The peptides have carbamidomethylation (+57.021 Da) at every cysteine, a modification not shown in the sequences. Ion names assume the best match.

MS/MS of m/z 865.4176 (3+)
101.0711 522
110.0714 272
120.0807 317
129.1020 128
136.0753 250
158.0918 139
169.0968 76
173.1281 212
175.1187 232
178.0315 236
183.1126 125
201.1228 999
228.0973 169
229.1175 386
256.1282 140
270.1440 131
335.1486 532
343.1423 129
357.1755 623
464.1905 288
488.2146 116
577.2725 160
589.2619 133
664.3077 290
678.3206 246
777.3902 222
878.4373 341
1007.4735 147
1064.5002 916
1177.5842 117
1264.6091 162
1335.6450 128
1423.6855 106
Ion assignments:
175.1187	y1 +R
335.1486	y2 +C
464.1905	y3 +E
577.2725	y4 +I
678.3206	y5 +T
777.3902	y6 +V
878.4373	y7 +T
1007.4735	y8 +E
1064.5002	y9 +G
1177.5842	y10 +L
1264.6091	y11 +S
1335.6450	y12 +A
229.1175	b2 +DI
357.1755	b3 +Q
488.2146	b4 +M
589.2619	b5 +T
158.0918	y1-NH3
201.1228	a2
169.0968	PA internal
256.1282	SPA internal
101.0711	imm Q
Ranking:
1. DIQMTQSPASLSASLGETVTIECR | probable, 90%
Explained intensity: 74%; Bond coverage: 16 of 23; Order taken from the database: D1-I2, Q6-S12

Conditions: The sample comes from Rattus norvegicus. Scent marks, urine or clitoral gland extracts diluted in 25 mM ammonium bicarbonate, in-solution trypsin digestion; nanoLC C18 (50 cm) 3-40% acetonitrile gradient, Q Exactive or Q Exactive HF, DDA top-10 HCD, label-free quantification. Sample details: method: nanoLC-MS/MS, data-dependent acquisition, label-free. Protease for the digest: trypsin.